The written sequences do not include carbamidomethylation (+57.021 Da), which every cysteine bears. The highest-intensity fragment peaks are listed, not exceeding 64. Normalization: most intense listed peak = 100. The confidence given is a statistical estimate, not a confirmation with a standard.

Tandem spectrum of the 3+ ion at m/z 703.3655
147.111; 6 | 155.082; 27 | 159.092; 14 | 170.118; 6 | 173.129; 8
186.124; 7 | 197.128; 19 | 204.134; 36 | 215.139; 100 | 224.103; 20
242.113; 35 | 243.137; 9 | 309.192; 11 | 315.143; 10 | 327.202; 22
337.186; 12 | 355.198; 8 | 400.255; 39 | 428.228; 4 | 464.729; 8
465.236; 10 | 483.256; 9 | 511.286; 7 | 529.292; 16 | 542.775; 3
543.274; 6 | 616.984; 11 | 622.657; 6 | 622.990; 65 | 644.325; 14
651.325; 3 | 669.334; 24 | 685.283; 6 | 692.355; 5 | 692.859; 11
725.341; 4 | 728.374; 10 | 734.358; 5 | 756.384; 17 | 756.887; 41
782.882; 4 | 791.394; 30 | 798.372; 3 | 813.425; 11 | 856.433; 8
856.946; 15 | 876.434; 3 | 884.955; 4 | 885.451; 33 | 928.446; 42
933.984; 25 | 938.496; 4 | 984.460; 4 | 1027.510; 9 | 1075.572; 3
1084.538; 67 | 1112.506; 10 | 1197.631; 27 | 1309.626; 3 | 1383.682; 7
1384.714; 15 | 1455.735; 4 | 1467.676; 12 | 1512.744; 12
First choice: EIPGSIGAWIGVHFDEPVGK
Posterior probability: 99%
Monoisotopic mass: 2107.0738 Da
Matched intensity: 59%
Backbone bonds with an ion: 15 of 19
Observed mass: 2107.075 Da
Order not fixed by the main ion series: E1-I2, S5-I6, G7-A8, P17-V18
Assignments:
215.139: a2
1084.538: y10
928.446: y8
400.255: y4
204.134: y2
242.113: internal PGS
791.394: y7
1197.631: y11
155.082: internal PG
224.103: internal PGS-H2O
197.128: internal PV
756.384: y14^2
529.292: y5
159.092: Imm-W
644.325: y6
315.143: internal GAW
243.137: b2
483.256: internal PGSIGA
1027.510: y9
856.433: y16^2
355.198: internal IPGS
464.729: y8^2
511.286: y5-H2O
186.124: y2-H2O
622.657: y18^3
147.111: y1
692.355: y12^2
428.228: internal IGAW
884.955: y17^2
876.434: y17-NH3^2
542.775: y10^2

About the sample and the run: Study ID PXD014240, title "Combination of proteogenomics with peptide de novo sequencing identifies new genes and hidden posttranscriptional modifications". Sample source (organism): Sordaria macrospora. Conditions of this sample: strain: R19027 (wild type); genotype: wild type; genome: PRJNA391581; material: mycelium; time: 7 days; medium: BMM liquid medium; method: trypsin digestion, pH 8. Cleavage enzyme: trypsin.